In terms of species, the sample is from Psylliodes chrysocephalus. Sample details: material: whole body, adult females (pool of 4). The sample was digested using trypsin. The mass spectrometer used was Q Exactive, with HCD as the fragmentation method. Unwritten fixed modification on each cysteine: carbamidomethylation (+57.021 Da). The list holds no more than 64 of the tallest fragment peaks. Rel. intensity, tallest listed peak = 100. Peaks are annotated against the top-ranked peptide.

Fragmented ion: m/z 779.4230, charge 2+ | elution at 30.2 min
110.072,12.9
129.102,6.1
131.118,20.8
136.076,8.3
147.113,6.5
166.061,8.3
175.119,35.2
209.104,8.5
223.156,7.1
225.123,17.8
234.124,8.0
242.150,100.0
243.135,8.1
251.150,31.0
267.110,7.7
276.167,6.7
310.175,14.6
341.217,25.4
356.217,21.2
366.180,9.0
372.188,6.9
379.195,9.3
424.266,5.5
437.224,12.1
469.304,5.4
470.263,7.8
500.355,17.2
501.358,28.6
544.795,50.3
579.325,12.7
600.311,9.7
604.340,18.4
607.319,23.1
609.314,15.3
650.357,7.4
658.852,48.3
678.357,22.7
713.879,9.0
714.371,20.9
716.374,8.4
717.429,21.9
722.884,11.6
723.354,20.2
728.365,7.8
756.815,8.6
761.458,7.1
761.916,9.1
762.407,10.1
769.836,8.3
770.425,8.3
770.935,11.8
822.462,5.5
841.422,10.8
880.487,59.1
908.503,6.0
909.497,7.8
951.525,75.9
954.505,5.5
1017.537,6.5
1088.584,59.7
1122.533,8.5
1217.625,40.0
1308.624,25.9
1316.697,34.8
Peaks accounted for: {"110.072": "immonium H", "136.076": "immonium Y", "175.119": "y1", "209.104": "internal HA", "225.123": "b2-NH3", "242.150": "b2", "267.110": "internal EH", "276.167": "y2", "341.217": "b3", "366.180": "internal VEH", "470.263": "b4", "544.795": "y9 2+", "579.325": "a5", "600.311": "y10-H2O 2+", "604.340": "y5", "607.319": "b5", "609.314": "y10 2+", "658.852": "y11 2+", "678.357": "b6", "713.879": "y12-H2O 2+", "714.371": "y12-NH3 2+", "717.429": "y6", "722.884": "y12 2+", "841.422": "b7", "880.487": "y7", "951.525": "y8", "954.505": "b8", "1088.584": "y9", "1217.625": "y10", "1316.697": "y11"}
Ranking:
1. LQVEHAYINTITR (confidence 0.99)
Modified residues: none
Molecular formula: C69H112N20O21
Mass error: +0.2 ppm
Intensity explained: 67%
Cleavages seen: 10 of 12
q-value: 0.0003
Source protein: Fatty acid synthase (PSYICH_LOCUS15116, A0A9P0DBQ1)
Protein positions: 1417-1429
Precursor neutral mass: 1556.831 Da
Order not shown by the fragments: N9-I11